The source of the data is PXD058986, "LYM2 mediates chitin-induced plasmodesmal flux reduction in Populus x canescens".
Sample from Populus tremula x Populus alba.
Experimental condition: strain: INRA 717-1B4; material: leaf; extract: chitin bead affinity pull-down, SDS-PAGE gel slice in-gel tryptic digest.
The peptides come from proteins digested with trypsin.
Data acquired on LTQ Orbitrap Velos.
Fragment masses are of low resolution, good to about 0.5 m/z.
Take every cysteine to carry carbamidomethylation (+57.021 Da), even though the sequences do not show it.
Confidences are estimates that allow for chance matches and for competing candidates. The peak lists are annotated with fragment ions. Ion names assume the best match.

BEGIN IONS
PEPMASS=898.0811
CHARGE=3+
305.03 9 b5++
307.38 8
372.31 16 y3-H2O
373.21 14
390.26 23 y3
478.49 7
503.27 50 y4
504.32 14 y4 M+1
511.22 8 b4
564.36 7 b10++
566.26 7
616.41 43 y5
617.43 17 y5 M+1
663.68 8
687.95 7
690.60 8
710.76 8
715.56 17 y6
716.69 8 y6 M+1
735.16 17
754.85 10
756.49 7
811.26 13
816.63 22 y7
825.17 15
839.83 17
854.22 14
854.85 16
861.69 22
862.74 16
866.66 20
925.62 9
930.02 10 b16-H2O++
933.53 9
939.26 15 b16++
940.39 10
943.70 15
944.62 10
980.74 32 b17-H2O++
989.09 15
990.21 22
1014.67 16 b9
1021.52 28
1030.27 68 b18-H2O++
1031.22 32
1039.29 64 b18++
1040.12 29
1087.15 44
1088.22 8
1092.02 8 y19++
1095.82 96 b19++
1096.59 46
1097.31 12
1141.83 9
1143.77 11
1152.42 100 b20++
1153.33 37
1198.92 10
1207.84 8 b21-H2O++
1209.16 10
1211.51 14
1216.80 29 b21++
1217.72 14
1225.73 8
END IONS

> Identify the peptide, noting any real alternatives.
  HEEDPTFSALDEDDFQTVIIENK (confident, 99%)